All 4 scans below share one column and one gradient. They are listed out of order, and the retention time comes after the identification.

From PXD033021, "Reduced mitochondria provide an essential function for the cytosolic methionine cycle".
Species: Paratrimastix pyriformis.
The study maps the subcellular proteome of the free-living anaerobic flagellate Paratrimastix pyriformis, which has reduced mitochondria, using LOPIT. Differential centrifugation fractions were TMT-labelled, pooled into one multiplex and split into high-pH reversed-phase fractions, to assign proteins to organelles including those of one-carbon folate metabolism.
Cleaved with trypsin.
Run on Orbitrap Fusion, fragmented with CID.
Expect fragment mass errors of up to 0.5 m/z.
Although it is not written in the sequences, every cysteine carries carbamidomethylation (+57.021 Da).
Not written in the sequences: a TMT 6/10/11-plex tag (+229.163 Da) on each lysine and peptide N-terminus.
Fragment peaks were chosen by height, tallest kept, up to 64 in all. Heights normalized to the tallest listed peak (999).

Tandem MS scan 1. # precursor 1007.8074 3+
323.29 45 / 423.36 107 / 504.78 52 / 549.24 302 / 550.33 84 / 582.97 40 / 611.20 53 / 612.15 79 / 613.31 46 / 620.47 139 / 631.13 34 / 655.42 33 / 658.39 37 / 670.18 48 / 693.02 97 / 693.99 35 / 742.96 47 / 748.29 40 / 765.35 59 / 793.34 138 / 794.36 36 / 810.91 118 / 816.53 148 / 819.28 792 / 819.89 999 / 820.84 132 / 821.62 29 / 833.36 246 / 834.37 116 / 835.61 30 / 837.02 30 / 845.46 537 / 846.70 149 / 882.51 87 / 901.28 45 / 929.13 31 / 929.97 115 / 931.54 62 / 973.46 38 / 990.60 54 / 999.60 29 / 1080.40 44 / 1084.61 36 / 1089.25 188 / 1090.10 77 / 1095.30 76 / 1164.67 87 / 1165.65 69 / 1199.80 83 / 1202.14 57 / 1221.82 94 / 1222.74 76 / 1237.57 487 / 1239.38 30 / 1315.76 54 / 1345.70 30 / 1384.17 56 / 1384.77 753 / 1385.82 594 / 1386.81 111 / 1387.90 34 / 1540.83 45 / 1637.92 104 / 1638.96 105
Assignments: y5 549.24; y6 +A 620.47; y7 +Q 748.29; y8 +P 845.46; y8++ 423.36; y9++ +Y 504.78; y12 +GSY 1315.76; y12++ 658.39; y14 +PQ 1540.83; y15 +P 1637.92; y15++ 819.89; y16++ +Y 901.28; y20++ 1095.30; b5 833.36; b8 +PAY 1164.67; b9 +G 1221.82; b10 +Y 1384.77; b10++ 693.02; b14++ 882.51; b17++ +SYY 1089.25; b20++ +PQA 1237.57; y9-H2O 990.60; b5-NH3 816.53; y5 iso1 550.33; b5 iso1 834.37; b8 iso1 1165.65; b9 iso1 1222.74; b10 iso1 1385.82; y15 iso1 1638.96
Match: YGYGYPAYGYPPQGSYYPQAPYGGR [99%]
Retention time: 116.9 min

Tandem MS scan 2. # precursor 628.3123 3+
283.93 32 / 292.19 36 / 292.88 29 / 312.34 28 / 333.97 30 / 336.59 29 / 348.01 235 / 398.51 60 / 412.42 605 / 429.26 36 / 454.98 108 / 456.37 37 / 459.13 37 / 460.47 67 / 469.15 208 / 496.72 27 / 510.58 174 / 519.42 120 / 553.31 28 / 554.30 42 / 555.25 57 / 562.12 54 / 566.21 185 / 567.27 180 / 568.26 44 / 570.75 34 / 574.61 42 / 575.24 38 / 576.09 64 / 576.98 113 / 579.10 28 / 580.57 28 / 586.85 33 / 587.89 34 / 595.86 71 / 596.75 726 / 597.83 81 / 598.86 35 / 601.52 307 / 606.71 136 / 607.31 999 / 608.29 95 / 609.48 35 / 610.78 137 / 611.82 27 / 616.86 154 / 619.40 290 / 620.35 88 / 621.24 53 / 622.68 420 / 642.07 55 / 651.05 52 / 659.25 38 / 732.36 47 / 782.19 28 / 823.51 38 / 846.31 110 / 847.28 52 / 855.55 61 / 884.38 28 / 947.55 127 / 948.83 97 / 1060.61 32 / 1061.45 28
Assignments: y2 +HR 312.34; y3 +M[+15.9949] 459.13; y4 +C 619.40; y5 +I 732.36; y6 +N 846.31; y7 +T 947.55; y8 +L 1060.61; b2 +AQ 429.26; b3 +H 566.21; b4++ +Q 348.01; b5 +E 823.51; b5++ 412.42; b6++ +L 469.15; b7++ +T 519.42; b7-H2O++ 510.58; p-H2O+++ 622.68; y4 iso1 620.35; y6 iso1 847.28
Match: AQHQELTNICM[+15.9949]HR [99%]
Retention time: 40.4 min

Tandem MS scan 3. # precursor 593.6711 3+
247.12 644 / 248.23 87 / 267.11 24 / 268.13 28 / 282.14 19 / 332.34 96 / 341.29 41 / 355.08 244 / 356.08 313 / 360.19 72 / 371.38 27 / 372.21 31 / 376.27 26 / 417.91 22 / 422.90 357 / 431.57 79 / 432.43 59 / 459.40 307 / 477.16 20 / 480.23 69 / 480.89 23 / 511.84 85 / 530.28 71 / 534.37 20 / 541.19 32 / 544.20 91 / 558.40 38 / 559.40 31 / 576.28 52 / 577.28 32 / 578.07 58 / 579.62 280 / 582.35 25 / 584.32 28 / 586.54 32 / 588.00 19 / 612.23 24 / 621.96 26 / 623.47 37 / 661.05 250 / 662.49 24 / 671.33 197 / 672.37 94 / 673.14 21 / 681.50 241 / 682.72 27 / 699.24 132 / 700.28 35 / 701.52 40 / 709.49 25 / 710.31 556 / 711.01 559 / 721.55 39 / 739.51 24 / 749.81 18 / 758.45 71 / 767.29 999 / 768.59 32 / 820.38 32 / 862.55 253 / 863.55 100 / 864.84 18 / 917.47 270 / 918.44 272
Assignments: y2 +PM 247.12; y3 +L 360.19; y4 +V 459.40; y6 +VY 721.55; y7 +V 820.38; y8 +P 917.47; b5 699.24; b6 +Y 862.55; b9++ +PVV 579.62; b10++ +Y 661.05; b11++ +V 710.31; b12++ +L 767.29; b5-H2O 681.50; b5 iso1 700.28; b6 iso1 863.55
Match: APLTSYPVVYVLPM [99%]
Retention time: 178.9 min

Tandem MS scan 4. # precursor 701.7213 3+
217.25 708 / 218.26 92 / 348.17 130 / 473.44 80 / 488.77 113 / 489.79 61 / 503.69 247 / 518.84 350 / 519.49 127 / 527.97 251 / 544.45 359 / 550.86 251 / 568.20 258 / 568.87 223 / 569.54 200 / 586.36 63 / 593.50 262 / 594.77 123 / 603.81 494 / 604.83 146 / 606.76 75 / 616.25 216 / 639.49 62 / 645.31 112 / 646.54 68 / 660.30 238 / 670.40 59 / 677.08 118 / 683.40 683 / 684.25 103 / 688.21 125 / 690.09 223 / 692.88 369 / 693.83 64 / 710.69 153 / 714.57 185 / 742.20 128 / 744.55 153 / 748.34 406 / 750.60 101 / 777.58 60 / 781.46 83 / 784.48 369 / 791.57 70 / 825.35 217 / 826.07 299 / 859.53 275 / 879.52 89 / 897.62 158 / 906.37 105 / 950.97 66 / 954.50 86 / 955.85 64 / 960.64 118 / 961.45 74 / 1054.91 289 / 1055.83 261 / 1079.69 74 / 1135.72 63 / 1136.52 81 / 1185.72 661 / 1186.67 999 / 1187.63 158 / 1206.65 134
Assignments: y5 586.36; y6 +P 683.40; y7 +T 784.48; y8 +L 897.62; b3 +CIL 616.25; b5 +QD 859.53; b7 +FE 1135.72; b8 +A 1206.65; b8++ 603.81; b9++ +L 660.30; y10-H2O 1079.69; b8-H2O++ 594.77; b11-H2O++ 750.60; y13++ or b4 744.55; y6 iso1 684.25
Match: CILQDFEALTPNLLAR [99%]
Retention time: 163.7 min